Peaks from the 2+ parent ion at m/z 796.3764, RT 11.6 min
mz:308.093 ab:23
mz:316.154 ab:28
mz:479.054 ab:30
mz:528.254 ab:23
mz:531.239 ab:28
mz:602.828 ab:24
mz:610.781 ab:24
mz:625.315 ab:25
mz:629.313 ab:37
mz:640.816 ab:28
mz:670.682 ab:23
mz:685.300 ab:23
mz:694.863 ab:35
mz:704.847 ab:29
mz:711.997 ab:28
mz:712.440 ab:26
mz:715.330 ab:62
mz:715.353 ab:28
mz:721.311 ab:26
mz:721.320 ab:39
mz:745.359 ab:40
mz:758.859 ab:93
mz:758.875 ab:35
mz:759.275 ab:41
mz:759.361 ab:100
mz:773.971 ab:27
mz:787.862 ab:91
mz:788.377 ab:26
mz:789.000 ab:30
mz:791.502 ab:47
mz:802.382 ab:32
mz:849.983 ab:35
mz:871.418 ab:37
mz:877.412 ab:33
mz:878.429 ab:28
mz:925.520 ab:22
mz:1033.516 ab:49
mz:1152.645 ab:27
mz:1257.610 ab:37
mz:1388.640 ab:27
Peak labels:
| m/z | ion |
|---|---|
| 528.254 | b10++ |
| 629.313 | b12++ |
| 715.330 | b7 |
| 721.320 | y7 |
| 758.859 | b14++ |
| 759.361 | b14++ isotope |
| 787.862 | precursor-NH3++ |
| 871.418 | b8 |
| 877.412 | y8 |
| 1033.516 | y10 |
| 1257.610 | b12 |
| 1388.640 | b13 |
Ranking:
* VSQDEGVRPSTTMQG	99%
Chemical formula: C63H106N20O26S | Monoisotopic mass: 1590.7308 Da | Intensity explained: 44% | Backbone bonds with an ion: 7 of 14 | Measured neutral mass: 1590.738 Da | Residues the ladder does not order: V1-E5, G6-V7, P9-S10

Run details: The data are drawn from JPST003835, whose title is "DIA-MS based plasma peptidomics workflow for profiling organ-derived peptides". Taxon: Mus musculus. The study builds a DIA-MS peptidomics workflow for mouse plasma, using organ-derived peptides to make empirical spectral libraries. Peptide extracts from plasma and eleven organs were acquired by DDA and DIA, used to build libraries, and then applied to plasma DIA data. Experimental condition: material: liver; extract: endogenous peptide extract. These peptides were analyzed without prior protease digestion. Run on timsTOF HT.